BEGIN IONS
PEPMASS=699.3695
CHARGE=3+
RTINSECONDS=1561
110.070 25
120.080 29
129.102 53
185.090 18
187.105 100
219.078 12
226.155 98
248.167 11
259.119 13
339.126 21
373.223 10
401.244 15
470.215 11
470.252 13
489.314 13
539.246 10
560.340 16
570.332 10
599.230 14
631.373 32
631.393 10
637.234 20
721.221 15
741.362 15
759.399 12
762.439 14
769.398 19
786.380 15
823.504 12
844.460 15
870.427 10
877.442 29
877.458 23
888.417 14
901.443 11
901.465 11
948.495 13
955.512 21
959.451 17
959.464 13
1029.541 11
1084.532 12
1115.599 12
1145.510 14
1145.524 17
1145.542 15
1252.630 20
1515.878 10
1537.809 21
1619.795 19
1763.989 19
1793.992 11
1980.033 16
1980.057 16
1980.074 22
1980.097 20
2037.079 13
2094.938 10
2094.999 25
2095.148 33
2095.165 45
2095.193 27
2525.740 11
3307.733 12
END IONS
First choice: DPSGLSKTIICHVEGFPKPA (prob. 0.90)
Modified residues: none; Calculated monoisotopic mass: 2095.0772 Da; Error: +4.5 ppm; Backbone bonds with an ion: 7 of 19; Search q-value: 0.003; Residues the ladder does not order: D1-L5, S6-T8, V13-G15, F16-K18, P19-A20
Peak identities: y2+ = 187.105, y8+ = 844.460, y10+ = 1084.532, b5+ = 470.215, b8+ = 786.380, b11+ = 1115.599, b12+ = 1252.630, b15+ = 1537.809, b15++ = 769.398, b18++ = 955.512, b4-H2O+ = 339.126, b6-H2O+ = 539.246, a2+ = 185.090, int(FPK) = 373.223, int(PSGLSK) = 570.332, H immonium = 110.070, F immonium = 120.080

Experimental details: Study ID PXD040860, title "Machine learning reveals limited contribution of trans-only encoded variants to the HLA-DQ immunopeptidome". The biological material was derived from Homo sapiens. Experimental condition: run type: fraction series; strain: IHW09060; material: HLA-homozygous B lymphoblastoid cells; medium: RPMI with 15% fetal bovine serum and sodium pyruvate; extract: HLA-DQ-bound peptides (SPVL3 antibody affinity eluate); fraction: RP-HPLC fraction 23. A protease was not used on the sample before the peptides were measured. Data acquired on TripleTOF 5600.